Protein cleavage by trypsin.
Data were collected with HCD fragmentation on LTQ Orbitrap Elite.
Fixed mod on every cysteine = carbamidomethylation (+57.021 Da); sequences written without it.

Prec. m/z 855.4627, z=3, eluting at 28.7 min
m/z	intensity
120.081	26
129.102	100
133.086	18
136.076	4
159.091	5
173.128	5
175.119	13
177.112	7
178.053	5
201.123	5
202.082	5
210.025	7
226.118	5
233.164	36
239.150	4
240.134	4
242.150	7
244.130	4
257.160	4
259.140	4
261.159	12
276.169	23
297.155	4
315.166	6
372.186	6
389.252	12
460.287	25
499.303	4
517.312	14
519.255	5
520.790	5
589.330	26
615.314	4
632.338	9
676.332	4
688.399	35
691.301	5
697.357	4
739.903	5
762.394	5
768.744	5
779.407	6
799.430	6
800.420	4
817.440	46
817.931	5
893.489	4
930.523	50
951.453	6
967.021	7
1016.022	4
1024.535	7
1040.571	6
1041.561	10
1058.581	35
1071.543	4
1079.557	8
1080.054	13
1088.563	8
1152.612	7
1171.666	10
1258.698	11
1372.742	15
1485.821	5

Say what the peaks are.
175.119 -> y1 +R; 276.169 -> y2 +T; 460.287 -> y4 +AL; 589.330 -> y5 +E; 688.399 -> y6 +V; 817.440 -> y7 +E; 930.523 -> y8 +L; 1058.581 -> y9 +Q; 1171.666 -> y10 +L; 1258.698 -> y11 +S; 1372.742 -> y12 +N; 1485.821 -> y13 +I; 893.489 -> y16²⁺ +GDK; 967.021 -> y17²⁺ +F; 1024.535 -> y18²⁺ +D; 1152.612 -> y20²⁺ +KQ; 768.744 -> y20³⁺; 261.159 -> b2 +LF; 389.252 -> b3 +K; 517.312 -> b4 +Q; 632.338 -> b5 +D; 779.407 -> b6 +F; 951.453 -> b8 +GD; 1079.557 -> b9 +K; 697.357 -> b12²⁺ +INS; 817.931 -> b14²⁺ +LQ; 1088.563 -> b19²⁺; 259.140 -> y2-NH3; 799.430 -> y7-H2O; 800.420 -> y7-NH3; 1040.571 -> y9-H2O; 1041.561 -> y9-NH3; 520.790 -> y9-H2O²⁺; 1016.022 -> y18-NH3²⁺; 499.303 -> b4-H2O; 615.314 -> b5-NH3; 1080.054 -> b19-NH3²⁺; 233.164 -> a2; 173.128 -> internal SL-CO; 201.123 -> internal SL; 202.082 -> internal NS; 242.150 -> internal LQ; 244.130 -> internal DK; 257.160 -> internal KQ; 297.155 -> internal INS-H2O; 315.166 -> internal INS; 372.186 -> internal KQD; 519.255 -> internal FKQD; 120.081 -> immonium F

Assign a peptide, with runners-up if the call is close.
LFKQDFGDKINSLQLEVEALTR
Posterior probability: 0.99
Close rivals: none